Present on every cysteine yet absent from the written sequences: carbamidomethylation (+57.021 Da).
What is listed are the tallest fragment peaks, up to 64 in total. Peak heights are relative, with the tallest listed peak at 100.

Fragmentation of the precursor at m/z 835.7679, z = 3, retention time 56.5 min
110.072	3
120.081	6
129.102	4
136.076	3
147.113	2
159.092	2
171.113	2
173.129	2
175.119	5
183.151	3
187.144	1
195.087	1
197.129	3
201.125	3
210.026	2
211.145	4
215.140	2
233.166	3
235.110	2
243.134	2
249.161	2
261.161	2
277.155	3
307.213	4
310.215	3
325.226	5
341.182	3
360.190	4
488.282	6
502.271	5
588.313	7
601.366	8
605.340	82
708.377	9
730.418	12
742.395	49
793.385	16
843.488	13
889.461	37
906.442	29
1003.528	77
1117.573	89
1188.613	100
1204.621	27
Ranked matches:
1. KPVYIEISCNIADLFHPSFVR (very high, 99%)
Theoretical neutral mass: 2504.2886 Da
Bond coverage: 13 of 20
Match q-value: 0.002
Observed mass: 2504.282 Da
Order not fixed by the main ion series: K1-V3, S8-C9, D13-L14, P17-V20
Interpreted peaks: 175.12: y1; 605.34: y5; 742.40: y6; 889.46: y7; 1117.57: y9; 1188.61: y10; 708.38: y12++; 325.23: b3; 488.28: b4; 601.37: b5; 730.42: b6; 843.49: b7; 1204.62: b10; 588.31: y5-NH3; 307.21: b3-H2O; 173.13: IS-CO internal; 197.13: PV internal; 201.13: IS internal; 215.14: IE-CO internal; 233.17: LF-CO internal; 243.13: IE internal; 249.16: YI-CO internal; 261.16: LF internal; 277.16: YI internal; 360.19: PVY internal; 110.07: immonium H; 120.08: immonium F; 136.08: immonium Y

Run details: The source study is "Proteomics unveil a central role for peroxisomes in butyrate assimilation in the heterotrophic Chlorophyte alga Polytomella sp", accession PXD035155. The sample derives from Polytomella sp. SAG 198.80. Recorded for this sample: strain: SAG 198.80; material: cells; medium: HAP medium with acetate (1 gC/L); time: exponential growth phase. Proteins were subjected to digestion with trypsin. The mass spectrometer used for acquisition was Q Exactive HF.